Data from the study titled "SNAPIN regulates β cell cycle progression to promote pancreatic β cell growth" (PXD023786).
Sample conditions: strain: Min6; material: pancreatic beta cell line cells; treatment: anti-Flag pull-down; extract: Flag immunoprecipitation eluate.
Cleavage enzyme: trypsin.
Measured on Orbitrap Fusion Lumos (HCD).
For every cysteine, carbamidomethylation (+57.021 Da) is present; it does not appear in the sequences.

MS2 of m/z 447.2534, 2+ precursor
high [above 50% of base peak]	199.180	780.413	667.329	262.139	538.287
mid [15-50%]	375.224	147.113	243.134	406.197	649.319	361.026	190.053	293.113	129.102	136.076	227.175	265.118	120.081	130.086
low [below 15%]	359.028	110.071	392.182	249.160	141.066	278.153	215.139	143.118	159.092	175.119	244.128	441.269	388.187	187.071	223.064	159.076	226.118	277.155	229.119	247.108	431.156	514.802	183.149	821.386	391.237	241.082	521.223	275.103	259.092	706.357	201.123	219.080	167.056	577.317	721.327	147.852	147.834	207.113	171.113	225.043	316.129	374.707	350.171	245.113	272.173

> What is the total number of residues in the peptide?
It has 7 residues.

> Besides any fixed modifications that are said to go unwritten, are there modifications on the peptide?
No, nothing to report.

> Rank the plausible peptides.
ILEYLDK - fairly confident; alternatively LLEYLDK - doubtful

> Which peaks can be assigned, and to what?
129.102 = y1-H2O, 130.086 = y1-NH3, 136.076 = immonium Y, 147.113 = y1, 199.180 = a2, 201.123 = internal-LD-CO, 215.139 = internal-LE-CO, 227.175 = b2, 229.119 = internal-LD, 243.134 = internal-LE, 244.128 = y2-H2O, 245.113 = y2-NH3, 249.160 = internal-YL-CO, 262.139 = y2, 265.118 = internal-EY-CO, 275.103 = internal-EY-H2O, 277.155 = internal-YL, 293.113 = internal-EY, 375.224 = y3, 388.187 = internal-LEY-H2O, 392.182 = internal-YLD, 406.197 = internal-LEY, 521.223 = internal-EYLD, 538.287 = y4, 649.319 = y5-H2O, 667.329 = y5, 780.413 = y6